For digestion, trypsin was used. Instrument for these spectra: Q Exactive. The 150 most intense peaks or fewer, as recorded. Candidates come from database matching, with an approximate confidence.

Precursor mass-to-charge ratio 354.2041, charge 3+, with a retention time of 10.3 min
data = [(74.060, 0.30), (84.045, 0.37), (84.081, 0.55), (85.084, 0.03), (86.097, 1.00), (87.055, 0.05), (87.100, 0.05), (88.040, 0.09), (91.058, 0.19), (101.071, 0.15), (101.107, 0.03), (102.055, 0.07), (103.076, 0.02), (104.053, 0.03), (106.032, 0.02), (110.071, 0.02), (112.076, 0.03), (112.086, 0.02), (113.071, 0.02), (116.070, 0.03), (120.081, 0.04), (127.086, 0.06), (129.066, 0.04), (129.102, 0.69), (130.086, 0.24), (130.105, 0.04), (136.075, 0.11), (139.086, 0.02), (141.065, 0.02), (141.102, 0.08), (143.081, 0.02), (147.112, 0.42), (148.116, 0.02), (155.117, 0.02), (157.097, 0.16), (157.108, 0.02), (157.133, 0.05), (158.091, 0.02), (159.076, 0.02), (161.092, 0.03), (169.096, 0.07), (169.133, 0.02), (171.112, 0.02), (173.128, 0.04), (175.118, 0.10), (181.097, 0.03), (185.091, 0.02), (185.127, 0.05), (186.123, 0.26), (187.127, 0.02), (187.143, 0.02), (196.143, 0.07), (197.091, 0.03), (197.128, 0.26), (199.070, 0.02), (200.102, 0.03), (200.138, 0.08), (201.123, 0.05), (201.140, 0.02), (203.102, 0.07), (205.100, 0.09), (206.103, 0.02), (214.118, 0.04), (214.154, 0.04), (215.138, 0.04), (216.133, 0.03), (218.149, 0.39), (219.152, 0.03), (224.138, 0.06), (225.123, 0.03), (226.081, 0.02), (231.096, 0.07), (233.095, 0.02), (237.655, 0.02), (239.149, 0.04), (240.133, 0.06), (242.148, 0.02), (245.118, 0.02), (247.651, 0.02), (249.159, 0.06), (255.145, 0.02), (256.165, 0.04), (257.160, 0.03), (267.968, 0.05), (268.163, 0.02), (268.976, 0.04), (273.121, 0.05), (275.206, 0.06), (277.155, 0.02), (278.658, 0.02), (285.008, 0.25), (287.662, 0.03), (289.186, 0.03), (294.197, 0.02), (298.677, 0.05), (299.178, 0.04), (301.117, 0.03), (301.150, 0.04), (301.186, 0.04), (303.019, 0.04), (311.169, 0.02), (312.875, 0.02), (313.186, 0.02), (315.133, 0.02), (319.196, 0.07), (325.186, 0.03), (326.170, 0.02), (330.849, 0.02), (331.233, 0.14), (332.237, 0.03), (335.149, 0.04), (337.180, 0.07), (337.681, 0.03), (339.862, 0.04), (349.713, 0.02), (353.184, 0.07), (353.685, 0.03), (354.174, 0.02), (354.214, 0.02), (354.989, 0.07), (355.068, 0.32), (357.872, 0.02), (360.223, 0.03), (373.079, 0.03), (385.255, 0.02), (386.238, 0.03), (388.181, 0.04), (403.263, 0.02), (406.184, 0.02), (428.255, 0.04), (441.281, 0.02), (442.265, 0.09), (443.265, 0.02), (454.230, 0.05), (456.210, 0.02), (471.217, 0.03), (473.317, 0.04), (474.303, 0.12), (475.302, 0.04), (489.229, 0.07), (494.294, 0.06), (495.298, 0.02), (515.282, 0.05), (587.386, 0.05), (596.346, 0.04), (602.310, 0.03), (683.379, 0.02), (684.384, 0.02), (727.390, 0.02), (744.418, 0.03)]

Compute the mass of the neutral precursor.
1059.590 Da = 3 × (m/z − 1.00728).

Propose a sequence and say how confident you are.
TSKGDIQLAK
Estimated confidence: confident
Other candidates: none

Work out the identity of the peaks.
| m/z | ion |
|---|---|
| 74.06 | y1++ |
| 84.05 | imm Q-NH3 |
| 84.08 | imm K-NH3 |
| 85.08 | imm K-NH3 13C |
| 86.10 | imm L/I |
| 87.10 | imm L/I 13C |
| 88.04 | imm D |
| 101.07 | imm Q |
| 101.11 | imm K |
| 129.10 | y1-H2O |
| 130.09 | y1-NH3 |
| 130.11 | y1-H2O 13C |
| 147.11 | y1 |
| 148.12 | y1 13C |
| 161.09 | a2 |
| 200.14 | y2-H2O |
| 201.12 | y2-NH3 |
| 201.14 | y2-H2O 13C |
| 218.15 | y2 |
| 219.15 | y2 13C |
| 245.12 | b5++ |
| 289.19 | a3 |
| 301.15 | KGD internal |
| 313.19 | QLA internal |
| 331.23 | y3 |
| 332.24 | y3 13C |
| 388.18 | SKGD internal |
| 441.28 | y4-H2O |
| 442.27 | y4-NH3 |
| 443.27 | y4-NH3 13C |
| 471.22 | b5-H2O |
| 489.23 | b5 |
| 602.31 | b6 |
| 727.39 | y7-NH3 |
| 744.42 | y7 |

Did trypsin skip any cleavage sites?
Missed after K3; count 1.